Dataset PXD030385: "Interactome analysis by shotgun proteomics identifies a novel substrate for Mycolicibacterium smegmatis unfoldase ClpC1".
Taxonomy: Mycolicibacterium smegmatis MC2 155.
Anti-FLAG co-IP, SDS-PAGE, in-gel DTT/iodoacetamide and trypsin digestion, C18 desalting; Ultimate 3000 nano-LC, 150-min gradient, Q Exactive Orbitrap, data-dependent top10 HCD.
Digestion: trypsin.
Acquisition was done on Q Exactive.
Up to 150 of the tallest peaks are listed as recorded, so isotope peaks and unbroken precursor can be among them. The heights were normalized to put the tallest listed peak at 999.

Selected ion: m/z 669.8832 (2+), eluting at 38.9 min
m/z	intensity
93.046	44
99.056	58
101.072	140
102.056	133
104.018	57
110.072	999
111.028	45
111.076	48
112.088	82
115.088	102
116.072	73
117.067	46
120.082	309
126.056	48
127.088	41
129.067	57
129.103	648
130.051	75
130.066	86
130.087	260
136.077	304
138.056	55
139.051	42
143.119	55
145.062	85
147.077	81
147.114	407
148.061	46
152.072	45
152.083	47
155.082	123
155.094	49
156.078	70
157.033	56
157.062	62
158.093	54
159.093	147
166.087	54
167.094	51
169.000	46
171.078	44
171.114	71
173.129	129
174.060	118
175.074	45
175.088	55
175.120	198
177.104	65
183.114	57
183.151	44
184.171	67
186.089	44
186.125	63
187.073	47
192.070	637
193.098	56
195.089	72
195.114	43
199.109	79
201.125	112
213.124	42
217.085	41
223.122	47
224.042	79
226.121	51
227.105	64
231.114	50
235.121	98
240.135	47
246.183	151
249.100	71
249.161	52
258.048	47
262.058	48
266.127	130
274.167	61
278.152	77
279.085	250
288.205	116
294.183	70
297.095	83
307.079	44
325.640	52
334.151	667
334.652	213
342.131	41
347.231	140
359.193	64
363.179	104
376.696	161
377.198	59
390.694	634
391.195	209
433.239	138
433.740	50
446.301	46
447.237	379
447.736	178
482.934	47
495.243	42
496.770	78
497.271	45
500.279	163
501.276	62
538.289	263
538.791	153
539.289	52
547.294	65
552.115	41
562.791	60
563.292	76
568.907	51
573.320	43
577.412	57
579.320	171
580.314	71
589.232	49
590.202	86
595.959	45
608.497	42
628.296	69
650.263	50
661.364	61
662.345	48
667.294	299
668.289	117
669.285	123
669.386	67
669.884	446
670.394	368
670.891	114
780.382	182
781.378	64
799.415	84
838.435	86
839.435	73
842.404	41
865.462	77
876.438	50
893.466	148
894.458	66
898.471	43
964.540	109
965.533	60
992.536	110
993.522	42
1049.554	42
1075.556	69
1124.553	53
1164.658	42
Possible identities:
#1 RSGGHGDLLVTVK (prob. 99%)
Elemental formula: C57H99N19O18
Monoisotopic mass: 1337.7415 Da
Cleavages seen: 7 of 12
Organism: Mycolicibacterium smegmatis
Measured neutral mass: 1337.752 Da
Order not fixed by the main ion series: R1-H5, G6-D7
Labelled peaks: 147.11 = y1, 246.18 = y2, 347.23 = y3, 446.30 = y4, 495.24 = b5, 667.29 = b7, 334.15 = b7++, 780.38 = b8, 390.69 = b8++, 893.47 = b9, 447.24 = b9++, 992.54 = b10, 496.77 = b10++, 547.29 = b11++, 129.10 = y1-H2O, 130.09 = y1-NH3, 650.26 = b7-NH3, 325.64 = b7-NH3++, 876.44 = b9-NH3, 538.29 = b11-H2O++, 964.54 = a10, 661.36 = p-NH3++, 669.88 = p++, 110.07 = H immonium, 112.09 = R-NH3 immonium, 111.08 = H immonium iso1, 334.65 = b7++ iso1, 391.20 = b8++ iso1, 447.74 = b9++ iso1, 497.27 = b10++ iso1, 538.79 = b11-H2O++ iso1, 539.29 = b11-H2O++ iso2, 781.38 = b8 iso1